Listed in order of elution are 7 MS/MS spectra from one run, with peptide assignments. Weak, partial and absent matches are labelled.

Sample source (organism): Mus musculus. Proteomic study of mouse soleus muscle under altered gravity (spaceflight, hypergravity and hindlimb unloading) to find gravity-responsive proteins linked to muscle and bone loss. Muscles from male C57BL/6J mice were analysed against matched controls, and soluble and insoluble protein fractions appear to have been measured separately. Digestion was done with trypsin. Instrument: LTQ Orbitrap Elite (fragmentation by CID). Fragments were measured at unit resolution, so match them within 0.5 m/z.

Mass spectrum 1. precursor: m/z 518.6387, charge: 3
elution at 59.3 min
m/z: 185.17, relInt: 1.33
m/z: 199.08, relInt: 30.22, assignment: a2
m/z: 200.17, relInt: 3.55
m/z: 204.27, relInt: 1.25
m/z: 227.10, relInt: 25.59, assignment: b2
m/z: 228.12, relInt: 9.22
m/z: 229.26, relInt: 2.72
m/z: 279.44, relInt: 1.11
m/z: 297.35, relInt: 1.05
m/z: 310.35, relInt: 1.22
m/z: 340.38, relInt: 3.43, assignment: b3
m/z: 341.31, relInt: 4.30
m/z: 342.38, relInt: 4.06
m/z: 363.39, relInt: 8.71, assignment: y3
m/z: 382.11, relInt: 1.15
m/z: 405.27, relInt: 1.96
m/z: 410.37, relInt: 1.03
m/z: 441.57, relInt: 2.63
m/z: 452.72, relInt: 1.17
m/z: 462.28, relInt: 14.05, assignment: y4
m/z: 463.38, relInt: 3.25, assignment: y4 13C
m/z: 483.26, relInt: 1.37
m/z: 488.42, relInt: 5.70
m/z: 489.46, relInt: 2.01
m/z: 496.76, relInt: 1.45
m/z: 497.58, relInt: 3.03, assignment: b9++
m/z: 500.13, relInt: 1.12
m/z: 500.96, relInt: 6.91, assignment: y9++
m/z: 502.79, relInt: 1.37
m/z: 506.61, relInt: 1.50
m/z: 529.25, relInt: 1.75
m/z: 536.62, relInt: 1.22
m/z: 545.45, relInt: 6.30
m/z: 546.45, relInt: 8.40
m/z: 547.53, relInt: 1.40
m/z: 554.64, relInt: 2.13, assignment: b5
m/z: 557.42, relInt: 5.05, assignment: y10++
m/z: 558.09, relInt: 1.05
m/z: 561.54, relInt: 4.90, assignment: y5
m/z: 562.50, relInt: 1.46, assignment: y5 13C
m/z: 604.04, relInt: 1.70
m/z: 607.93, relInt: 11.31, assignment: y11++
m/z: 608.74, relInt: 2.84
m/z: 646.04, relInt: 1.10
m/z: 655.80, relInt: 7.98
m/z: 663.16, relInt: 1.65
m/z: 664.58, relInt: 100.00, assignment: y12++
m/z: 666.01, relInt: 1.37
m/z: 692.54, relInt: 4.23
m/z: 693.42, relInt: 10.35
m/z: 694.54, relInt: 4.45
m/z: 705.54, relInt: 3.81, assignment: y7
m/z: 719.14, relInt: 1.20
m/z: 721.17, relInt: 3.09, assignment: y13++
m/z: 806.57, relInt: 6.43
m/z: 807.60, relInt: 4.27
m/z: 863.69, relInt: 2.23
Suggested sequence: LILTLTH(cam)GSVVSTR - 70%; or something unlisted - 30%

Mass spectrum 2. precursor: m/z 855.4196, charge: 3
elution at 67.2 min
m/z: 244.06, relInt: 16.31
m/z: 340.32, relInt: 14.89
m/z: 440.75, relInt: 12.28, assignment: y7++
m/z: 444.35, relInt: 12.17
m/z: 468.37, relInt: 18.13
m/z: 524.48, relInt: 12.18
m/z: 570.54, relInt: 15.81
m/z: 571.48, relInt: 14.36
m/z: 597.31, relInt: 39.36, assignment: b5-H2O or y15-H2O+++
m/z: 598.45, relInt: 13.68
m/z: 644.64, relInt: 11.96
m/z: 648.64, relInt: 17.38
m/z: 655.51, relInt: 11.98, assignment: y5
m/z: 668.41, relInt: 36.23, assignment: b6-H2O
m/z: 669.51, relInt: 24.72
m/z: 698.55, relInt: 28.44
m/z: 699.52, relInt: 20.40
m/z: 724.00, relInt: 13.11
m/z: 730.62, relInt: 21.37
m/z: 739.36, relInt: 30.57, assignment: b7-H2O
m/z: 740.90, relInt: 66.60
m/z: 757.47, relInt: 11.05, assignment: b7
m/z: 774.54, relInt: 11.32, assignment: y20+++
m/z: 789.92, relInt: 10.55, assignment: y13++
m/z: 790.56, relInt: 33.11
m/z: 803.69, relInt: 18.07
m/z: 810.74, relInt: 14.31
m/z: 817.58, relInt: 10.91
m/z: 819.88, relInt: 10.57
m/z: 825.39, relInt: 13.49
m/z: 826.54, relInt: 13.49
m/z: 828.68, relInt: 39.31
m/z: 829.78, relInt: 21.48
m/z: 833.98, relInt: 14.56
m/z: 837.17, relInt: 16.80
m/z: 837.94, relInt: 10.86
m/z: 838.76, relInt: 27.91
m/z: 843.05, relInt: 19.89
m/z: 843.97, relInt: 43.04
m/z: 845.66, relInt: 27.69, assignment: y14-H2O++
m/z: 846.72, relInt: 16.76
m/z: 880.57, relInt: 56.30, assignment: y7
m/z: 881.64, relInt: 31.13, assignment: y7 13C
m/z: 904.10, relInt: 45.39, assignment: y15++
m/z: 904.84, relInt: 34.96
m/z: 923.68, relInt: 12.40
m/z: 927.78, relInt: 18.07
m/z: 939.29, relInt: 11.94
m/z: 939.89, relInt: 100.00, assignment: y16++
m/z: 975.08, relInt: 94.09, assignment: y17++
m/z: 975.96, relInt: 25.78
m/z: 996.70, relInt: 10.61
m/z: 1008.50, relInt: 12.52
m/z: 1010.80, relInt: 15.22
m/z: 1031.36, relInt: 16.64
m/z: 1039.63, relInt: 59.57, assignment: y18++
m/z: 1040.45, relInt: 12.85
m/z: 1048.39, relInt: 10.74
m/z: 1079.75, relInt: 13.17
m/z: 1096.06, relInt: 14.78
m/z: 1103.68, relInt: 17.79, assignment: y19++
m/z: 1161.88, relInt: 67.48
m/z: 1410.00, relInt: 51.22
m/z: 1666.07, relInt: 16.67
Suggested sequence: EIDQEAAVEVSQLRDPQHDLDR isolated at M+1 - 65%; or EIDQEAAVEVSQ(deam)LRDPQHDLDR - 10%; or EIDQEAAVEVSQLR(cit)DPQHDLDR - 5%; or something unlisted - 20%
Protein: Cytochrome b-c1 complex subunit Rieske, mitochondrial (Uqcrfs1, Q9CR68)
Taxon: Mus musculus

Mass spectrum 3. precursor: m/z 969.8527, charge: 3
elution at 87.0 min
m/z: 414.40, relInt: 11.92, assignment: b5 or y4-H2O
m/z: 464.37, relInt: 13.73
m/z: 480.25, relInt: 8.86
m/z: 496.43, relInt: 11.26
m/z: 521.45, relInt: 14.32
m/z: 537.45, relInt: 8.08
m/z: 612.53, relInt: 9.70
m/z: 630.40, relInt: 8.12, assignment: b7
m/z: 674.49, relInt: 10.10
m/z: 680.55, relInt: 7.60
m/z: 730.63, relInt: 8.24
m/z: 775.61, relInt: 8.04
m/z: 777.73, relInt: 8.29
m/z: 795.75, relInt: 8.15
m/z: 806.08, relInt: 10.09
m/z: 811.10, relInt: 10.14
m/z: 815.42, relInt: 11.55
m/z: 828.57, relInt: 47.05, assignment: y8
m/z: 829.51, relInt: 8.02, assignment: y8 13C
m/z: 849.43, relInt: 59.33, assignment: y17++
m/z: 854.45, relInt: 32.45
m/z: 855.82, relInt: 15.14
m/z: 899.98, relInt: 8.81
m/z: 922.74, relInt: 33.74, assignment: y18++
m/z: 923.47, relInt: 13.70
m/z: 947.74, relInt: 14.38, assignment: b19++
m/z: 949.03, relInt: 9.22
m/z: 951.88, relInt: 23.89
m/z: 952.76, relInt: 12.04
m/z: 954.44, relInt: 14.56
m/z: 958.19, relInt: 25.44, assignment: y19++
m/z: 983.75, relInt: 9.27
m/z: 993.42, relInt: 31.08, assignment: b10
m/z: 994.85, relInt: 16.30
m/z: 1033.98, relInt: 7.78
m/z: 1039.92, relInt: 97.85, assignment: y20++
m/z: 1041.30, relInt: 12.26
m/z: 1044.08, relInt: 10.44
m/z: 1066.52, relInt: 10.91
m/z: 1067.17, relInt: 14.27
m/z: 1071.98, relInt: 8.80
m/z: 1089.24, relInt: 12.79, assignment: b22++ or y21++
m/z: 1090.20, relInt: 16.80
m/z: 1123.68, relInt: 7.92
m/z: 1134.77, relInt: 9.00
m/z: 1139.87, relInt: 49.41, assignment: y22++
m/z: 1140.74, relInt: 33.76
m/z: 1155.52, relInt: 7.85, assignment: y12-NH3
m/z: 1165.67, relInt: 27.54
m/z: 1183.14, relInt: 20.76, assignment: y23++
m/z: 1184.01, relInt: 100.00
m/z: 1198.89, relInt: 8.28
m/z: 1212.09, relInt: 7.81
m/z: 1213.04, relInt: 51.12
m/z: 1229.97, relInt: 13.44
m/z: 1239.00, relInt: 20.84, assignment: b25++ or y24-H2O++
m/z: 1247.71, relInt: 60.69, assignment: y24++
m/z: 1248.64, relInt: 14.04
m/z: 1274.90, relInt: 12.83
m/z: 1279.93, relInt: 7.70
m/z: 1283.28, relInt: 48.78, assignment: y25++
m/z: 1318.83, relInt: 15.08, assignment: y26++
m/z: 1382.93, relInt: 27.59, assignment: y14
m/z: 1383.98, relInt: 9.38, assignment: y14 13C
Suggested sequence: LSAAAQ(deam)STVYAFSARPLTGGEPVSLGSLR - 60%; or something unlisted - 40%

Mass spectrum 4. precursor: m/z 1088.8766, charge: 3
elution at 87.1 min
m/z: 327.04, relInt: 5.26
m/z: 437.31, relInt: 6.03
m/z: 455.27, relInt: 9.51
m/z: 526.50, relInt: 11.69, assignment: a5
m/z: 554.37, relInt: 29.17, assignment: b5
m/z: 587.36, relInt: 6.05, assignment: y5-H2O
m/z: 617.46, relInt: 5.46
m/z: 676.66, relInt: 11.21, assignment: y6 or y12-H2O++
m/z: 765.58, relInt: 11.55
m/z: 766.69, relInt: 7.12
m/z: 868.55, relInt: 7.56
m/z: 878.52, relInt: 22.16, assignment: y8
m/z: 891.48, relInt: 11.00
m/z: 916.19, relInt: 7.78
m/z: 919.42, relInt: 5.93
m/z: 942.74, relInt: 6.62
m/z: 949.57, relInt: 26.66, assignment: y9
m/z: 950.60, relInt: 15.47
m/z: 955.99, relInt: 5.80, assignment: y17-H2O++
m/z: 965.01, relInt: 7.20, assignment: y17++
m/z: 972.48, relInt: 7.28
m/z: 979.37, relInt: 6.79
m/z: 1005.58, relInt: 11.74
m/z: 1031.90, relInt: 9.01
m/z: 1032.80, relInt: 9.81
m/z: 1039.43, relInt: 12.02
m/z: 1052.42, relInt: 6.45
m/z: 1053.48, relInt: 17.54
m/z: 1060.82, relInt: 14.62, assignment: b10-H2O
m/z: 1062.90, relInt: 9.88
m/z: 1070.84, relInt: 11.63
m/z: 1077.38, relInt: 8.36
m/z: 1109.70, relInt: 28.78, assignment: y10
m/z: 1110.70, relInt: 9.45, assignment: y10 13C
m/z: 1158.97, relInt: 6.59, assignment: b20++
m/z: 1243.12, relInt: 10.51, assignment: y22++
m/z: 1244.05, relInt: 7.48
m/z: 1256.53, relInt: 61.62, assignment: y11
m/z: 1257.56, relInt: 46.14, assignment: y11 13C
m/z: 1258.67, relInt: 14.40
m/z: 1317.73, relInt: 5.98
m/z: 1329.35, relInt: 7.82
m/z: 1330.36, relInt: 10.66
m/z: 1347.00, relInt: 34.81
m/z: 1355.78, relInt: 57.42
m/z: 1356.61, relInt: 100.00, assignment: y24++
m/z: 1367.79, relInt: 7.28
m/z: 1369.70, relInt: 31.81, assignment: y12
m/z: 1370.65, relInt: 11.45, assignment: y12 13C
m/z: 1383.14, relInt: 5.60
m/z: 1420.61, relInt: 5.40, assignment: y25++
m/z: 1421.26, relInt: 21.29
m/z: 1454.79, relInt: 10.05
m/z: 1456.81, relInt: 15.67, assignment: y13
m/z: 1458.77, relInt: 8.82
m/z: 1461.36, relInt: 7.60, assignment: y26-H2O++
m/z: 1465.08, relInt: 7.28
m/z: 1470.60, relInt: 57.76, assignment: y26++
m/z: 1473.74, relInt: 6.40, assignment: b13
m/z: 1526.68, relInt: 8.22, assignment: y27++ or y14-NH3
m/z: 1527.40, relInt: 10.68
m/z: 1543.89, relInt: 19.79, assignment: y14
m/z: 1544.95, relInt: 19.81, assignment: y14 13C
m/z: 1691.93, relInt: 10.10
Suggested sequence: VLIVEPEGIKQ(deam)EHTFSSLFC(cam)ASDAEISEK - 75%; or VLIVEPEGIKQEHTFSSLFC(cam)ASDAEISEK isolated at M+1 - 15%
The 1 Da shift has two readings: isotope or deamidation.
Protein: Murinoglobulin-1 (Mug1, P28665)
Taxon: Mus musculus

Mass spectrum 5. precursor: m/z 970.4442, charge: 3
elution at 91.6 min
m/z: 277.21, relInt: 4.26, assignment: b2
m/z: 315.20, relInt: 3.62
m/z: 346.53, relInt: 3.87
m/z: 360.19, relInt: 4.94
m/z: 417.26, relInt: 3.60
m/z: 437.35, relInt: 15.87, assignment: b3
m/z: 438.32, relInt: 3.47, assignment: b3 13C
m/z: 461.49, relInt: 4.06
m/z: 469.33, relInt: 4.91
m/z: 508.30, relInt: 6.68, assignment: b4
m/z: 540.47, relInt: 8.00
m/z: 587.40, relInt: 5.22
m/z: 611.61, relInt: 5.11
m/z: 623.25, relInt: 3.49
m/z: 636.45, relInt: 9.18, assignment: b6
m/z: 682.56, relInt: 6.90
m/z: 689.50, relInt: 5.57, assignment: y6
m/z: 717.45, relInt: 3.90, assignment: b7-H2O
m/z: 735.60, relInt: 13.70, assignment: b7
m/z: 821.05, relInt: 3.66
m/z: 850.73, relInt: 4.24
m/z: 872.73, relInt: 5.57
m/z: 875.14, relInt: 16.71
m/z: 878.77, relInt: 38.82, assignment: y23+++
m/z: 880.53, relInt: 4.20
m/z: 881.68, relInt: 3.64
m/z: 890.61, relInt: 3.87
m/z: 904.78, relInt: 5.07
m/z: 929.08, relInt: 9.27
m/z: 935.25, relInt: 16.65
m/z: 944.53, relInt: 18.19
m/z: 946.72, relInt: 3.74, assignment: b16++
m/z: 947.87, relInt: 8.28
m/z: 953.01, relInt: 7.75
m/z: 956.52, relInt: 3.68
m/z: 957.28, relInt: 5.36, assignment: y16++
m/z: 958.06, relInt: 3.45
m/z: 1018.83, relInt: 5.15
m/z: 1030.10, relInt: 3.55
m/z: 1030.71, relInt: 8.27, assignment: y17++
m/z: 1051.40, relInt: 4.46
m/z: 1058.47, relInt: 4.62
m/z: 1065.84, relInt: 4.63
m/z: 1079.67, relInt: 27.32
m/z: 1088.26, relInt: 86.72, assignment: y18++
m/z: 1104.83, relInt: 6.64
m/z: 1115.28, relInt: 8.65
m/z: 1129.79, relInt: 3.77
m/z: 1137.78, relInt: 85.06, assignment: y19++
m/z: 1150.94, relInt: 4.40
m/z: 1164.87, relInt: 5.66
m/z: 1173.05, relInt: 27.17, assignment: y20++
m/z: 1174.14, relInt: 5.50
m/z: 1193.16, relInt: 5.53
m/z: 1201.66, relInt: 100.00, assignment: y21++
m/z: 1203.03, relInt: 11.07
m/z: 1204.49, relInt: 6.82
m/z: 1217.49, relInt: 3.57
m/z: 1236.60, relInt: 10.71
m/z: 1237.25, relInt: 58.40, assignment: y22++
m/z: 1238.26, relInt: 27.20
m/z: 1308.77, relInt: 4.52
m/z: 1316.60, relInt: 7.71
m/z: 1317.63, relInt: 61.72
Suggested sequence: YLC(cam)AGAVDFYNNLENFN(deam)VDKEAGER - 30%; or YLC(cam)AGAVDFYNN(deam)LENFNVDKEAGER - 20%; or YLC(cam)AGAVDFYN(deam)NLENFNVDKEAGER - 20%; or YLC(cam)AGAVDFYNNLEN(deam)FNVDKEAGER - 20%
The fragments leave the site open.
Protein: Glycogen [starch] synthase, muscle (Gys1, Q9Z1E4)
Taxon: Mus musculus

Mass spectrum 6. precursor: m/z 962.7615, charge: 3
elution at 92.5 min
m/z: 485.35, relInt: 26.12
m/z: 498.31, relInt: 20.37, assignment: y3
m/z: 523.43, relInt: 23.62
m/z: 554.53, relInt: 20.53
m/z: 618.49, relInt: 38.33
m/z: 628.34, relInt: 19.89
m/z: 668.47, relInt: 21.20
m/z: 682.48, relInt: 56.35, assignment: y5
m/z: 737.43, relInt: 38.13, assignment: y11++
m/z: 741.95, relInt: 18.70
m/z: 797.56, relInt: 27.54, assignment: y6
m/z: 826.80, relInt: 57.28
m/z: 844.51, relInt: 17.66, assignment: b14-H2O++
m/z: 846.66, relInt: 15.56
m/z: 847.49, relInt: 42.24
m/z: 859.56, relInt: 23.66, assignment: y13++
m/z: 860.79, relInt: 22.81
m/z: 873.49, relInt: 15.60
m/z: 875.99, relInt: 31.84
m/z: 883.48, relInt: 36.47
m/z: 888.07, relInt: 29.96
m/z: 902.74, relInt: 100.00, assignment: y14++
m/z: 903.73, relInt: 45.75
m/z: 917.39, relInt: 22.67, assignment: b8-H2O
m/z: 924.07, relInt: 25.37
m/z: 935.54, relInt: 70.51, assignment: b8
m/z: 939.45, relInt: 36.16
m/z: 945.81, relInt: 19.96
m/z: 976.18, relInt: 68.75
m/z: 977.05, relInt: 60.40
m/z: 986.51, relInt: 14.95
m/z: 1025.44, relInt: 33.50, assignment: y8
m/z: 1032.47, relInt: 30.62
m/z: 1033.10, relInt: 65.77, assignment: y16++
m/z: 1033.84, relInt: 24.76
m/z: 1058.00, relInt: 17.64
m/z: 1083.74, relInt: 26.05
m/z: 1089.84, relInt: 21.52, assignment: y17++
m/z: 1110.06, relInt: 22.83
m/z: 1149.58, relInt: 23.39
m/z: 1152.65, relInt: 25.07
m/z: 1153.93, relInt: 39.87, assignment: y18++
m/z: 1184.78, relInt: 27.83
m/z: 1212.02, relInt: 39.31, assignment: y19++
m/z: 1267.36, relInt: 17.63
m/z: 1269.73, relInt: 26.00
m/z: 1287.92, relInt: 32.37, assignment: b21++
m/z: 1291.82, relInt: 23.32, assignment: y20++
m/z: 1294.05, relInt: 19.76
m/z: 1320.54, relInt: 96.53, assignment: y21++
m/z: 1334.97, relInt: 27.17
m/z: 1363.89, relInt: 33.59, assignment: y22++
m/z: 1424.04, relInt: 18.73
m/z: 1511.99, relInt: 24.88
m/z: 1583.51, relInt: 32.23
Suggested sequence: C(cam)SGC(cam)DEIIFSEDYQ(deam)RVEDLAWHR - 85%; or something unlisted - 15%
PTMs: carbamidomethylation on C1, carbamidomethylation on C4 and deamidation on Q14
Formula: C123H180N34O43S2
Monoisotopic mass: 2885.2385 Da
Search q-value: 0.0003
Protein: LIM and cysteine-rich domains protein 1 (Lmcd1, Q8VEE1)
Taxon: Mus musculus
Stretches of unproven order: E11-D12, Y13-R15, V16-E17, L19-A20, H22-R23

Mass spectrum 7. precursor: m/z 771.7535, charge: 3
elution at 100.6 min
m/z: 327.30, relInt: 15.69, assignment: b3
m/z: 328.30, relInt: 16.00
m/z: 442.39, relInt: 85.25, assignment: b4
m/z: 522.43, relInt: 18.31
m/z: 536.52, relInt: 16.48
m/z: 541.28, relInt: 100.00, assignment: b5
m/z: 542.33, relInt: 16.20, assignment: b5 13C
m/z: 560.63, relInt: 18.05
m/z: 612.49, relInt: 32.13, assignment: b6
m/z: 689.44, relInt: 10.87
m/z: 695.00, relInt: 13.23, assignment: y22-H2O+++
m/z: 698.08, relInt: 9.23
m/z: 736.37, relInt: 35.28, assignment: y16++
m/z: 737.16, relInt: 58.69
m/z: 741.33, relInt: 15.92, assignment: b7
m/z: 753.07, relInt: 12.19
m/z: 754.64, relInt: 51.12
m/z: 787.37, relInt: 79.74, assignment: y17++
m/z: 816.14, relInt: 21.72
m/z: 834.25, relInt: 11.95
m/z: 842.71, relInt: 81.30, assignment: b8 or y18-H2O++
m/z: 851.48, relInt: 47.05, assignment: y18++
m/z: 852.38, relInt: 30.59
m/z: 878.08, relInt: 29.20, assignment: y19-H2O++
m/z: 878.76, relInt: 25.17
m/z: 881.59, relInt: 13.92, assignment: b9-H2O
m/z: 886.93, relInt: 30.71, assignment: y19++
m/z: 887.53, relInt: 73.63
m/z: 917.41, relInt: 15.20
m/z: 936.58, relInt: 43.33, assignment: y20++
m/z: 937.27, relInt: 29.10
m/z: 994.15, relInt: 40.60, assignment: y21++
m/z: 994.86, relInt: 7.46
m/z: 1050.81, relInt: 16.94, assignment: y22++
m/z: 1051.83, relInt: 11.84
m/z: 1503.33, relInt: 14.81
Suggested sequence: (carb)-AVLDVAETGTEAAAATGVIGGIRK - 40%; or something unlisted - 60%